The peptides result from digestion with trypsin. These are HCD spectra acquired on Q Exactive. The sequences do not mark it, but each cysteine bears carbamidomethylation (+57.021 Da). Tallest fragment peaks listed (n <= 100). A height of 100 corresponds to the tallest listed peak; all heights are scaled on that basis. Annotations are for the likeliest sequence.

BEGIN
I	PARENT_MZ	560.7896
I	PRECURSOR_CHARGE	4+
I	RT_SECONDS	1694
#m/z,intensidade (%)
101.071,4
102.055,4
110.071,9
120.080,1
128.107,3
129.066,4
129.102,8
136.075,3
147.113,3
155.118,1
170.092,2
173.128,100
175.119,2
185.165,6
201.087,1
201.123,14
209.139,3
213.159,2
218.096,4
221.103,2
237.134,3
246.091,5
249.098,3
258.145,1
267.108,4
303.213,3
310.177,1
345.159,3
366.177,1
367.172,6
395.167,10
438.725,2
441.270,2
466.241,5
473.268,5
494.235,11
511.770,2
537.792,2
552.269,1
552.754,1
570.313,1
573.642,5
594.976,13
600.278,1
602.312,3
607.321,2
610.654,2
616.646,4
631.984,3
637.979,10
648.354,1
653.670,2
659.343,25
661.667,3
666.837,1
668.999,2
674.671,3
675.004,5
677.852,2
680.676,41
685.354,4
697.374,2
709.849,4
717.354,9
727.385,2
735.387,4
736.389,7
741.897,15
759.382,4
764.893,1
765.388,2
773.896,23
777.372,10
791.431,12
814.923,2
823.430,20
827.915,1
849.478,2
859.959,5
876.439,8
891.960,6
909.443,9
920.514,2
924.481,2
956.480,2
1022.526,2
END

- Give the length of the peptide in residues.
  19 residues.

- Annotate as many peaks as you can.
  m/z 147.113: y1 +K
m/z 473.268: y7++
m/z 537.792: y8++ +E
m/z 602.312: y9++ +E
m/z 666.837: y10++ +E
m/z 717.354: y11++ +T
m/z 773.896: y12++ +I
m/z 823.430: y13++ +V
m/z 891.960: y14++ +H
m/z 594.976: y14+++
m/z 956.480: y15++ +E
m/z 661.667: y16+++ +A
m/z 680.676: y17+++ +G
m/z 201.123: b2 +SL
m/z 258.145: b3 +G
m/z 129.102: y1-H2O
m/z 441.270: y7-CH4SO++
m/z 570.313: y9-CH4SO++
m/z 685.354: y11-CH4SO++
m/z 741.897: y12-CH4SO++
m/z 764.893: y12-H2O++
m/z 765.388: y12-NH3++
m/z 791.431: y13-CH4SO++
m/z 814.923: y13-NH3++
m/z 859.959: y14-CH4SO++
m/z 924.481: y15-CH4SO++
m/z 173.128: a2
m/z 101.071: internal GA-CO
m/z 129.066: internal GA
m/z 185.165: internal VI-CO
m/z 201.087: internal AE
m/z 209.139: internal HV-CO
m/z 213.159: internal VI
m/z 237.134: internal HV
m/z 249.098: internal EH-H2O
m/z 267.108: internal EH
m/z 366.177: internal EHV
m/z 395.167: internal GAEH
m/z 102.055: immonium E
m/z 110.071: immonium H

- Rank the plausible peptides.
  SLGAEHVITEEELRRPEM[Oxidation]K (0.99)

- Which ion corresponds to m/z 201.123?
  m/z 201.123, ion b2, the first 2 residues (SL), charge 1+.

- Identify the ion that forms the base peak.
  The signal at m/z 173.128 is annotated a2: the first 2 residues (SL), charge 1+, minus CO.

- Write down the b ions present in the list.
  b2 and b3.

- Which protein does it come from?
  Enoyl-[acyl-carrier-protein] reductase, mitochondrial (MECR, Q9BV79), residues 230 to 248.